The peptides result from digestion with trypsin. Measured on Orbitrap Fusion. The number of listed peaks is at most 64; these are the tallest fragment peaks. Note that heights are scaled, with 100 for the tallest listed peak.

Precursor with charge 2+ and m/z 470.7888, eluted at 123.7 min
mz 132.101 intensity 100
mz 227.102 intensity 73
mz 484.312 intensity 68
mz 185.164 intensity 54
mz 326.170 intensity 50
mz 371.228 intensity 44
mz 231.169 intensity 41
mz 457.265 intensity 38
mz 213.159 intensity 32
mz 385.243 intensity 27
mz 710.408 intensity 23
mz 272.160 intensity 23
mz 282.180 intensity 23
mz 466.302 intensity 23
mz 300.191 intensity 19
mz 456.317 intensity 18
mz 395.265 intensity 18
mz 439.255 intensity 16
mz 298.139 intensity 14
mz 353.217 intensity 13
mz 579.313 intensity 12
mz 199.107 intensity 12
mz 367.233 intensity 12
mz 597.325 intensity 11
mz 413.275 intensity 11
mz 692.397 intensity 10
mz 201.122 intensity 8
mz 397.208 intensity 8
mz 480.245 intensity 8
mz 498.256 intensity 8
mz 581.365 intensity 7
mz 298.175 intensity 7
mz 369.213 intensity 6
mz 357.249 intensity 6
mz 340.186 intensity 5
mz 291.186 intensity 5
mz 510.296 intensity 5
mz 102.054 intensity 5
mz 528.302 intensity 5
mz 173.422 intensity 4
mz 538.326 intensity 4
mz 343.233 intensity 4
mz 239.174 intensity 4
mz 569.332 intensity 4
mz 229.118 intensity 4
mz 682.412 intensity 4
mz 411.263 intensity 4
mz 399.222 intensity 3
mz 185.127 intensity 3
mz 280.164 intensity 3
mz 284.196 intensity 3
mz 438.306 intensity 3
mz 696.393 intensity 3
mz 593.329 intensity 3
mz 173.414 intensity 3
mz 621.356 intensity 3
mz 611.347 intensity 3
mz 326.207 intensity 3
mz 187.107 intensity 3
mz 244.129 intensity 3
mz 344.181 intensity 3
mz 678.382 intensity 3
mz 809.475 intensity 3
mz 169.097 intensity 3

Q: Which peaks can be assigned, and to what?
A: y1 132.101, y2 231.169, y4 457.265, y5 528.302, b2 213.159, b3 300.191, b4 413.275, b5 484.312, b6 581.365, b7 710.408, b8 809.475, y4-H2O 439.255, y5-H2O 510.296, b3-H2O 282.180, b4-H2O 395.265, b5-H2O 466.302, b7-H2O 692.397, a2 185.164, a5 456.317, a7 682.412, internal AP 169.097, internal LA 185.127, internal VS 187.107, internal PE-CO 199.107, internal SL 201.122, internal PE 227.102, internal EV 229.118, internal SLA 272.160, internal APE 298.139, internal PEV 326.170, internal SLAP 369.213, internal VSLA 371.228, internal APEV 397.208, E immonium 102.054

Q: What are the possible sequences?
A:
* IVSLAPEVL (near certain, 99%)

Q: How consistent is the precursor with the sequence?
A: The theoretical value, m/z 470.7893, yields a relative error of -1.1 ppm.

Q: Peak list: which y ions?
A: y1, y2, y4 and y5.